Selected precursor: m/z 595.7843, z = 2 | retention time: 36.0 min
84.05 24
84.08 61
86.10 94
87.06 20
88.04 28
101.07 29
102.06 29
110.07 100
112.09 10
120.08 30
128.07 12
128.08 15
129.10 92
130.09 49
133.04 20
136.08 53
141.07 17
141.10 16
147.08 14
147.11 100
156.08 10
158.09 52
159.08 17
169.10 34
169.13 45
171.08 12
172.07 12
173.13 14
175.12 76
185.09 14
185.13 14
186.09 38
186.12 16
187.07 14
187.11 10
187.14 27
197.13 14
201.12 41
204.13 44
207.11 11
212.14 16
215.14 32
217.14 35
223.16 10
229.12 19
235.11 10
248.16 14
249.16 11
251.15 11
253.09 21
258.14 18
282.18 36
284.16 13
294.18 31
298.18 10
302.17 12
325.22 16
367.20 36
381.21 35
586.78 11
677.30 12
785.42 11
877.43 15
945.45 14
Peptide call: NAQSLQNMER
Match probability: 0.90
Not ruled out: none
Formula: C46H79N17O18S
Calculated mass: 1189.5510 Da
Precursor error: +2.6 ppm
From protein: SAX-2 (sax-2, Q5UBX5)
Residues whose order the peaks leave open: N1-A2, S4-L5, Q6-E9
Assigned peaks:
84.05 24 E-H2O immonium
84.08 61 ?
86.10 94 L/I immonium
87.06 20 a1
88.04 28 ?
101.07 29 Q immonium
102.06 29 E immonium
110.07 100 ?
112.09 10 R-NH3 immonium
120.08 30 ?
128.07 12 ?
128.08 15 ?
129.10 92 ?
130.09 49 ?
133.04 20 ?
136.08 53 ?
141.07 17 ?
141.10 16 ?
147.08 14 ?
147.11 100 ?
156.08 10 ?
158.09 52 a2
159.08 17 ?
169.10 34 ?
169.13 45 ?
171.08 12 ?
172.07 12 ?
173.13 14 ?
175.12 76 y1
185.09 14 ?
185.13 14 ?
186.09 38 b2
186.12 16 ?
187.07 14 ?
187.11 10 ?
187.14 27 ?
197.13 14 ?
201.12 41 ?
204.13 44 ?
207.11 11 ?
212.14 16 ?
215.14 32 ?
217.14 35 ?
223.16 10 ?
229.12 19 ?
235.11 10 ?
248.16 14 ?
249.16 11 ?
251.15 11 ?
253.09 21 ?
258.14 18 ?
282.18 36 ?
284.16 13 ?
294.18 31 ?
298.18 10 ?
302.17 12 ?
325.22 16 ?
367.20 36 ?
381.21 35 ?
586.78 11 prec-H2O(2+)
677.30 12 y5
785.42 11 ?
877.43 15 y7
945.45 14 ?

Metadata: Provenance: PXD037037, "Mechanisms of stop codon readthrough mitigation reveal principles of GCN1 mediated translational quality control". The study's record names Caenorhabditis elegans and Homo sapiens. Digestion protease: trypsin. Spectra from Q Exactive HF, fragmentation method HCD.